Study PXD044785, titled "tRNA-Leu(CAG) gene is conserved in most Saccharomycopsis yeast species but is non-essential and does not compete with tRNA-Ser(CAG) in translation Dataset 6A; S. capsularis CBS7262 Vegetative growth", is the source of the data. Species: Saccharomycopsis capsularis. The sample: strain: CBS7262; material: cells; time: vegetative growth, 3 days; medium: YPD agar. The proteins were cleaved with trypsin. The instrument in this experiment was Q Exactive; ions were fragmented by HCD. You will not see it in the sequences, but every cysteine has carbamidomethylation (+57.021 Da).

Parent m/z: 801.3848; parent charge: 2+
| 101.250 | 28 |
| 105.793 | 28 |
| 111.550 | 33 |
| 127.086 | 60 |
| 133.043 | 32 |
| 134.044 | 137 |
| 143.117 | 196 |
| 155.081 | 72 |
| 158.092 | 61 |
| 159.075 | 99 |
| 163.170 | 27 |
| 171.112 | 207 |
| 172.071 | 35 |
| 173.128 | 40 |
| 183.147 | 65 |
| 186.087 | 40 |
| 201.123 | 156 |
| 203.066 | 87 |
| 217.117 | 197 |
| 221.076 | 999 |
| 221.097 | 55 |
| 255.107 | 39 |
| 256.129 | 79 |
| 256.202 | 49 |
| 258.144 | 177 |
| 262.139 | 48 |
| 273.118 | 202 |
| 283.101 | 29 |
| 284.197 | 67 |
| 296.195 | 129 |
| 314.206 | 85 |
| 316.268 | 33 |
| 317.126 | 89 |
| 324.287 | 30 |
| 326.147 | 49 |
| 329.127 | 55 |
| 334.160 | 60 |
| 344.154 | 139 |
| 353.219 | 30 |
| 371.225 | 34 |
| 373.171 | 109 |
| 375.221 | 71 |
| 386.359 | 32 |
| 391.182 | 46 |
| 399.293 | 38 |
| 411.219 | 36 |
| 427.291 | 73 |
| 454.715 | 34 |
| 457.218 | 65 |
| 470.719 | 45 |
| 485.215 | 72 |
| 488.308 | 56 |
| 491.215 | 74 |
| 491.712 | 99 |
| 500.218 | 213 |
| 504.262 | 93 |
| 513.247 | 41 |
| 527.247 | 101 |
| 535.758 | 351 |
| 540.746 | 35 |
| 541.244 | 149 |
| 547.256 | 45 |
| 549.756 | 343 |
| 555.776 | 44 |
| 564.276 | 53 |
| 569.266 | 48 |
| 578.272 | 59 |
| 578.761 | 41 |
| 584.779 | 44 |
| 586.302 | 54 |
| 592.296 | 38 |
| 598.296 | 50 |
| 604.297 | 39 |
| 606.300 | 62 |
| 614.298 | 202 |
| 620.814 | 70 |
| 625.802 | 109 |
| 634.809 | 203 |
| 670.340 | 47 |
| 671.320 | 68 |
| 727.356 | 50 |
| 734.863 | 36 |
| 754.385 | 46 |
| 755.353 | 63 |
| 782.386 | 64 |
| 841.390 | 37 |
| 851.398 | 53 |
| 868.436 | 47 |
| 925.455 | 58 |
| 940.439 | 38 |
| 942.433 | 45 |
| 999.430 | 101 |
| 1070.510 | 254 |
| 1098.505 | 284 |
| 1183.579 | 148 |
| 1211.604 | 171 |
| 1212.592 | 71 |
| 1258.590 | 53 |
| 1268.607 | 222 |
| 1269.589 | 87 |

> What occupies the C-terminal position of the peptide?
Aspartate [D].

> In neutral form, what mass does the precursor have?
Computed: 1600.755 Da. Method: (m/z − 1.00728) × 2.

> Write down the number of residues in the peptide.
A total of 17 residues.

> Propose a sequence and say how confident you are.
TGNAGGRPACGVIGLSD
Posterior probability: 99%

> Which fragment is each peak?
221.076 [y(2)] | 549.756 [b(12)^2] | 1098.505 [b(12)] | 1070.510 [a(12)] | 1268.607 [b(14)] | 500.218 [b(11)^2] | 171.112 [internal IG] | 634.809 [b(14)^2] | 273.118 [b(3)] | 614.298 [b(7)] | 143.117 [internal IG-28] | 258.144 [internal GLS] | 1211.604 [b(13)] | 201.123 [internal LS] | 541.244 [b(12)-17^2] | 1183.579 [y(12)-18] | 344.154 [b(4)] | 134.044 [y(1)] | 625.802 [b(14)-18^2] | 373.171 [y(4)-18] | 999.430 [b(11)] | 491.712 [b(11)-17^2] | 159.075 [b(2)] | 504.262 [y(5)] | 317.126 [internal CGV] | 203.066 [y(2)-18] | 491.215 [b(11)-18^2] | 485.215 [internal PACGV] | 620.814 [y(13)-18^2] | 284.197 [internal IGL] | 782.386 [b(9)] | 606.300 [b(13)^2] | 158.092 [internal NA-28] | 334.160 [y(3)] | 329.127 [internal PAC] | 586.302 [a(7)] | 564.276 [y(11)-17^2] | 598.296 [internal PACGVI] | 326.147 [b(4)-18] | 391.182 [y(4)] | 186.087 [internal NA] | 173.128 [internal LS-28] | 255.107 [b(3)-18] | 592.296 [y(12)-18^2] | 734.863 [b(16)^2] | 172.071 [internal GN] | 540.746 [b(12)-18^2] | 371.225 [internal IGLS] | 133.043 [C(cam) immonium]

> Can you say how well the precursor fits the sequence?
Using the theoretical m/z of 801.3887, one obtains an error of -4.8 ppm.

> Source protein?
Superoxide dismutase [Cu-Zn] (DASC09_023570, A0AAV5QKD6, Saccharomycopsis crataegensis), residues 138 to 154.